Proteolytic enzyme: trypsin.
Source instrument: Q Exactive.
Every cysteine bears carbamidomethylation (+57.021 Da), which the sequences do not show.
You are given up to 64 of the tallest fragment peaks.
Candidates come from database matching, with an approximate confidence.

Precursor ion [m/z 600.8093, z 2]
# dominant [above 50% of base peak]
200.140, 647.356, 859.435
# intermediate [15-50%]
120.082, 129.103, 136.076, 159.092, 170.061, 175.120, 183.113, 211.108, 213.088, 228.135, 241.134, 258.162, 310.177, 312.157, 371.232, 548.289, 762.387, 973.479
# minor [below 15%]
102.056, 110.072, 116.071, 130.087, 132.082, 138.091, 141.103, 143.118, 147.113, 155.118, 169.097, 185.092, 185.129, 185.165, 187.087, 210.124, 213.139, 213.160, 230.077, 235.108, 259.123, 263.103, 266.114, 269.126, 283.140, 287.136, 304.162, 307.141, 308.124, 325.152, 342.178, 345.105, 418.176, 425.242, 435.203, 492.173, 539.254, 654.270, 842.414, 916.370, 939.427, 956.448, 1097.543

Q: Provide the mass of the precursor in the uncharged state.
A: Computed: 1199.604 Da. Method: (m/z − 1.00728) × 2.

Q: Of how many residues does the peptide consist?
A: Its length is 10 residues.

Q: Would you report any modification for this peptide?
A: Modifications to report: none.

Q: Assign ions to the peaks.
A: y7 859.435; a2 200.140; y5 647.356; b2 228.135; y8 973.479; b2-NH3 211.108; y1 175.120; y6 762.387; PD internal 213.088; PDV internal 312.157; y4 548.289; y3 435.203; y8-NH3 956.448; y2-NH3 287.136; b3 342.178; b2-H2O 210.124; y3-NH3 418.176; VL internal 213.160; PDVL internal 425.242; y7-NH3 842.414; b3-NH3 325.152; y2 304.162; Imm-E 102.056; PD-CO internal 185.092; VL-CO internal 185.165

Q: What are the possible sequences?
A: NLNPDVLMER [0.99]